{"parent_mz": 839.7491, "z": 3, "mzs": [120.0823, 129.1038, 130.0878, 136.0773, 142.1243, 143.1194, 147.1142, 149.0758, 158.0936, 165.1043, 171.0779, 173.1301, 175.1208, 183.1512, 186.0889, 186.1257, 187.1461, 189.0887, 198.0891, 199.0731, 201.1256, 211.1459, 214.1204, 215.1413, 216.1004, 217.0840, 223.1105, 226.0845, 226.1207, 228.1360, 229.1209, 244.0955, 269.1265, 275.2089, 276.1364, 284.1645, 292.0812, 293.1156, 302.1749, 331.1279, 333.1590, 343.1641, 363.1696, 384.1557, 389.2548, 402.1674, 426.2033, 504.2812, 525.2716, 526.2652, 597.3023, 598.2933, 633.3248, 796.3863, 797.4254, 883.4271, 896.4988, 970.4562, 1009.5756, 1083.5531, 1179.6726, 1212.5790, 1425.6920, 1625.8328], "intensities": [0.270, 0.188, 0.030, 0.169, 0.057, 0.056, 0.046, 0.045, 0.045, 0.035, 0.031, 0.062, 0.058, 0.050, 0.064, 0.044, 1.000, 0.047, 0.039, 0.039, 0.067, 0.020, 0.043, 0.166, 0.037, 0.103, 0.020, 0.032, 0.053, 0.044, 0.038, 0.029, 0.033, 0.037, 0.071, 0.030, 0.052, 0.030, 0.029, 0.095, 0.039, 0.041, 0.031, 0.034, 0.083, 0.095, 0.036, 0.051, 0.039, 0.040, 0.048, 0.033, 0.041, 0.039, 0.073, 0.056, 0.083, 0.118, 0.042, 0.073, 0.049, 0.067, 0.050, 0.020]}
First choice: TISENAFQSLNVEISSYEDNKK with an M+1 precursor
Certainty: 0.75
Also possible: TISENAFQ[Deamidated]SLNVEISSYEDNKK (0.05); TISEN[Deamidated]AFQSLNVEISSYEDNKK (0.05)
Explained peaks, taking the likeliest candidate:
m/z 147.1142: y1
m/z 275.2089: y2
m/z 389.2548: y3
m/z 504.2812: y4
m/z 633.3248: y5
m/z 796.3863: y6
m/z 883.4271: y7
m/z 970.4562: y8
m/z 1083.5531: y9
m/z 1212.5790: y10
m/z 1425.6920: y12
m/z 1625.8328: y14
m/z 215.1413: b2
m/z 302.1749: b3
m/z 129.1038: y1-H2O
m/z 130.0878: y1-NH3
m/z 284.1645: b3-H2O
m/z 598.2933: b6-H2O
m/z 187.1461: a2
m/z 158.0936: internal-NA-CO
m/z 173.1301: internal-IS-CO
m/z 186.0889: internal-NA
m/z 186.1257: internal-NV-CO
m/z 189.0887: internal-SE-CO
m/z 198.0891: internal-QS-H2O
m/z 199.0731: internal-SE-H2O
m/z 201.1256: internal-IS
m/z 214.1204: internal-NV
m/z 216.1004: internal-QS
m/z 217.0840: internal-SE
m/z 226.0845: internal-EN-H2O
m/z 228.1360: internal-LN
m/z 229.1209: internal-VE
m/z 244.0955: internal-EN
m/z 276.1364: internal-FQ
m/z 293.1156: internal-YE
m/z 331.1279: internal-SEN
m/z 333.1590: internal-NAF
m/z 343.1641: internal-NVE
m/z 363.1696: internal-FQS
m/z 402.1674: internal-SENA
m/z 120.0823: immonium F
m/z 136.0773: immonium Y

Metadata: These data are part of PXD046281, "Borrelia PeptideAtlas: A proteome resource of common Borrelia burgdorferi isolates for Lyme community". Derived from Borreliella burgdorferi. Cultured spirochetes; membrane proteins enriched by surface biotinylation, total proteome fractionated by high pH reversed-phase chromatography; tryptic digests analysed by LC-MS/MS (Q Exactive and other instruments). Sample conditions: strain: B31; time: stationary phase; method: Q Exactive.